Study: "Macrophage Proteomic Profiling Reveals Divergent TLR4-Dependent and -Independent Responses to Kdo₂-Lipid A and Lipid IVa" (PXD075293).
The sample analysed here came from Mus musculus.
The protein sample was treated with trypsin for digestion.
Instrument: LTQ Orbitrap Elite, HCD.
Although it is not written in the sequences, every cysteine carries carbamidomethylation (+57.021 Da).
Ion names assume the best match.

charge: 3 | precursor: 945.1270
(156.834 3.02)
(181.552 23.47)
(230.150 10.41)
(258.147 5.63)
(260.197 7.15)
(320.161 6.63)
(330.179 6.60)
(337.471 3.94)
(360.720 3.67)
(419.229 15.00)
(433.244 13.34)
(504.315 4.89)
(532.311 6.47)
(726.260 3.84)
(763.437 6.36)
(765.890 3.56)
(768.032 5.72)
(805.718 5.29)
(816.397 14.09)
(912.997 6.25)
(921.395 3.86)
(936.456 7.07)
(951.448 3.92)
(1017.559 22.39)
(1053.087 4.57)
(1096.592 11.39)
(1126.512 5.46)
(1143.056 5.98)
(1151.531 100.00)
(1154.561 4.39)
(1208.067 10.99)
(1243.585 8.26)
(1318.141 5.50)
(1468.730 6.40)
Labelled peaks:
765.890 → y14²⁺
1151.531 → y21²⁺
1208.067 → y22²⁺
1243.585 → y23²⁺
419.229 → b4
532.311 → b5
330.179 → b3-H2O
504.315 → a5
320.161 → int TFA
433.244 → int TFAL
Proposed peptide: VTFALPDDEAEDTSPLAVKQESDEVK
ID confidence: toss-up